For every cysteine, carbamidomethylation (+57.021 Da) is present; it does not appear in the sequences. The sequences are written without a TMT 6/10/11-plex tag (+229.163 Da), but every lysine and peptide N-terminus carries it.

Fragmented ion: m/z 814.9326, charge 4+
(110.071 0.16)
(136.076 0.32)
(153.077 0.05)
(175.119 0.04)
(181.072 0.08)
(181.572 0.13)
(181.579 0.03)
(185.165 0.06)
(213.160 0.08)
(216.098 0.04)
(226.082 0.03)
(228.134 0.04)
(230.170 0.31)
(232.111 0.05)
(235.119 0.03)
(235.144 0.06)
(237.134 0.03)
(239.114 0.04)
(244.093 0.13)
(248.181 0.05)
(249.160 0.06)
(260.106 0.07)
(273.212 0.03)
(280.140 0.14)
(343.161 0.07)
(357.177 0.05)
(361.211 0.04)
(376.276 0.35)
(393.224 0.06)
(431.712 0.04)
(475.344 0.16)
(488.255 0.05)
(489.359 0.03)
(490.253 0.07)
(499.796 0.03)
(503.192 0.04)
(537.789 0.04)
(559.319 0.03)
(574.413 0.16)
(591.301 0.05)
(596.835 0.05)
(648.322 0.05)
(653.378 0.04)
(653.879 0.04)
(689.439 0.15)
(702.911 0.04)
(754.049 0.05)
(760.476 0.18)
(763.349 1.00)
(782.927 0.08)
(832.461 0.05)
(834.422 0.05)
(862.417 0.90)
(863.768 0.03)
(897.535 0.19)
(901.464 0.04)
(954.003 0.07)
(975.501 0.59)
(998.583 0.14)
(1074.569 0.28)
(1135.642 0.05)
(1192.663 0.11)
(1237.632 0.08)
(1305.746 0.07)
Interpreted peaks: 110.07 imm H | 136.08 imm Y | 185.17 int. VI-CO | 213.16 int. VI | 216.10 int. NE-CO | 226.08 int. NE-H2O | 228.13 int. IN | 230.17 cleaved tag | 232.11 int. VC-CO | 239.11 int. HT | 244.09 int. NE | 260.11 int. VC | 343.16 int. NEV | 357.18 int. INE | 361.21 b1 | 376.28 y1 | 475.34 y2 | 490.25 b2 | 499.80 y7++ | 503.19 int. NEVC | 559.32 y8-H2O++ | 574.41 y3 | 591.30 b3 | 596.84 y9++ | 648.32 b4 | 653.38 y10++ | 653.88 y10++ isotope | 689.44 y4 | 702.91 y11++ | 760.48 y5 | 763.35 b5 | 782.93 y12++ | 832.46 y13++ | 834.42 a6 | 862.42 b6 | 897.54 y6 | 954.00 y15++ | 975.50 b7 | 998.58 y7 | 1074.57 b8 | 1135.64 y8 | 1192.66 y9 | 1237.63 b9 | 1305.75 y10
Hits:
1. METGDVIVYINEVCVLGHTHADVVK - high
Molecular formula: C138[13C]8H236N34[15N]2O43S2
Calculated mass: 3255.7038 Da
Bond coverage: 23 of 24
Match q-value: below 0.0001
Residues whose order the peaks leave open: N11-E12

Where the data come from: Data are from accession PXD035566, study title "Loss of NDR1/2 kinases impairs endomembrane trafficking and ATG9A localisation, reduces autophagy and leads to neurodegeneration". In terms of species, the sample is from Mus musculus. Sample conditions: strain: C57BL/6J background; material: hippocampus; time: postnatal day 20; extract: total proteome (phospho-enrichment flow-through), high-pH reversed-phase fraction; tmt mix: 5 control and 5 Ndr1/2 double knockout hippocampi; fraction: high-pH fraction 4. Enzyme: trypsin. Spectra were recorded on Orbitrap Eclipse using HCD fragmentation.